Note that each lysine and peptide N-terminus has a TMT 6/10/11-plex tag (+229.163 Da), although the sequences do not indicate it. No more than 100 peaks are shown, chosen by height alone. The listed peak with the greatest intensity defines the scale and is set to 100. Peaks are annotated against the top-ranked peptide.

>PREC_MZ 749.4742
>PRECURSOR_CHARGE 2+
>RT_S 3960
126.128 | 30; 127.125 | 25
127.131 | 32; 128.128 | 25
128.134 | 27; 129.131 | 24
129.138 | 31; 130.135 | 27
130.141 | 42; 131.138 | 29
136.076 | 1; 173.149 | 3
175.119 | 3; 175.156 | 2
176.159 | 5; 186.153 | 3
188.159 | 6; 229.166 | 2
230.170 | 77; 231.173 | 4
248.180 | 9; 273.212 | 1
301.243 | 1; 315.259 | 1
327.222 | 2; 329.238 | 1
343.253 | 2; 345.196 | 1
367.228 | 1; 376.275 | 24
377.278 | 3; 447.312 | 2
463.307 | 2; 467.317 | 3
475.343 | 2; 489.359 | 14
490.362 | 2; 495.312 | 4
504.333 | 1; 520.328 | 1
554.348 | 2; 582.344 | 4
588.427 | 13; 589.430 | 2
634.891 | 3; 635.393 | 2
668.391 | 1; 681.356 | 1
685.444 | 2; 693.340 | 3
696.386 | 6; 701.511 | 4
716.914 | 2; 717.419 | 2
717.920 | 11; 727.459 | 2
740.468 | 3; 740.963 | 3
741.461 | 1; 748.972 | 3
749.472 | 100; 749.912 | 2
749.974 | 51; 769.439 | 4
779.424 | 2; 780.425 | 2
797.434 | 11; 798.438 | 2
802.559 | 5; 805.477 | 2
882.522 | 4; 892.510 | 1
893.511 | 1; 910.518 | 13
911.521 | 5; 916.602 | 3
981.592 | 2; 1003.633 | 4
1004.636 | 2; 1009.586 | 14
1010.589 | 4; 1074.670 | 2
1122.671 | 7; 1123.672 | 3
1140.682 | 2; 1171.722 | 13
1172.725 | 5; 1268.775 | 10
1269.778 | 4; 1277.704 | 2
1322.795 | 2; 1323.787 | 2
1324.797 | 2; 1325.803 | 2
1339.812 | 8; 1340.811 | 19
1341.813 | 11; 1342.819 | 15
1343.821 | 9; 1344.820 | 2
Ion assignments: 126.13 tag reporter, 127.13 tag reporter, 127.13 tag reporter, 128.13 tag reporter, 128.13 tag reporter, 129.13 tag reporter, 129.14 tag reporter, 130.14 tag reporter, 130.14 tag reporter, 131.14 tag reporter, 230.17 cleaved tag, 231.17 cleaved tag iso1, 327.22 b1, 376.28 y1, 377.28 y1 iso1, 467.32 a3, 489.36 y2, 490.36 y2 iso1, 495.31 b3, 554.35 a4, 582.34 b4, 588.43 y3, 589.43 y3 iso1, 668.39 a5, 696.39 b5, 701.51 y4, 740.47 precursor-H2O^2, 740.96 precursor-NH3^2, 741.46 precursor-NH3^2 iso1, 749.47 precursor^2, 749.97 precursor^2 iso1, 769.44 a6, 779.42 b6-H2O, 780.43 b6-H2O iso1, 797.43 b6, 798.44 b6 iso1, 802.56 y5, 882.52 a7, 892.51 b7-H2O, 893.51 b7-H2O iso1, 910.52 b7, 911.52 b7 iso1, 916.60 y6, 981.59 a8, 1003.63 y7, 1004.64 y7 iso1, 1009.59 b8, 1010.59 b8 iso1, 1074.67 y8, 1122.67 b9, 1123.67 b9 iso1, 1171.72 y9, 1172.73 y9 iso1
Proposed sequence: PPASNTIVLK [0.99]
Calculated mass: 1496.9332 Da; Mass error: +0.4 ppm; Explained intensity: 81%; Bonds covered: 9 of 9; Protein: Novel acetylcholine receptor chaperone (BEST:CK00246, Q8T0T9); Residues: 2-11; Species: Drosophila melanogaster; Neutral mass: 1496.934 Da; Residues whose order the peaks leave open: none

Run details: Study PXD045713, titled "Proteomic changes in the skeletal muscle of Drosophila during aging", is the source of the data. The origin of the sample is Drosophila melanogaster. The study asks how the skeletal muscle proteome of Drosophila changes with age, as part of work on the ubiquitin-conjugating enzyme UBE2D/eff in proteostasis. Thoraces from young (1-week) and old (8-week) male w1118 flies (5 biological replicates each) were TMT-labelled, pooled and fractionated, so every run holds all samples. The protein sample was treated with trypsin for digestion. Tandem mass spectra were obtained on Orbitrap Fusion by means of HCD fragmentation.